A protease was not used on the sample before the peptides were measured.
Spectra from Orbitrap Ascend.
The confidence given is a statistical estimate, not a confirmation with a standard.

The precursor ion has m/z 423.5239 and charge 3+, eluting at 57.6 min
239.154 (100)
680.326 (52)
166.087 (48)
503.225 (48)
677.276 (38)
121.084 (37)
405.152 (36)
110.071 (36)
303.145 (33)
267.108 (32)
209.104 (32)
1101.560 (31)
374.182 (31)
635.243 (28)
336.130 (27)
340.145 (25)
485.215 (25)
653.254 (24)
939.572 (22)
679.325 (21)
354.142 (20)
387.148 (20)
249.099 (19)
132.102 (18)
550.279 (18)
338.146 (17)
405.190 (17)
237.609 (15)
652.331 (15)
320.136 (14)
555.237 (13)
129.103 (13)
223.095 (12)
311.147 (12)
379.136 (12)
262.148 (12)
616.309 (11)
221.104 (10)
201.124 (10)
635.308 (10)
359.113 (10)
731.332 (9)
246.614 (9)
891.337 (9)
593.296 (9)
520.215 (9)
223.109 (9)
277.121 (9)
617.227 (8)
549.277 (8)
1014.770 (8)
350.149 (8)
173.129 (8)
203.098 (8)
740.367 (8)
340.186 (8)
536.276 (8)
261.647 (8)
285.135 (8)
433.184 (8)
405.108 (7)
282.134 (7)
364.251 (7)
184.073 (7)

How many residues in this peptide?
11 residues.

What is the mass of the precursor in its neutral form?
It comes to 1267.550 Da, via (m/z − 1.00728) × 3.

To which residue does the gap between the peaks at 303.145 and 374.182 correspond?
It works out to 71.037, which fits alanine (A) (residue mass 71.037).

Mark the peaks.
166.087: y1 +F
303.145: y2 +H
374.182: y3 +A
503.225: y4 +E
616.309: y5 +L
731.332: y6 +D
267.108: b2 +EH
354.142: b3 +S
653.254: b6 +PSD
285.135: y2-H2O
485.215: y4-H2O
249.099: b2-H2O
336.130: b3-H2O
433.184: b4-H2O
520.215: b5-H2O
635.243: b6-H2O
320.136: int EAH-H2O
338.146: int EAH
110.071: Imm-H

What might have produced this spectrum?
EHSPSDLEAHF 99%

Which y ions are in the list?
y1, y2, y3, y4, y5 and y6.

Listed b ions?
b2, b3 and b6.

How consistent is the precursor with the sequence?
That is an error of +2.3 ppm, since the calculated m/z is 423.5229.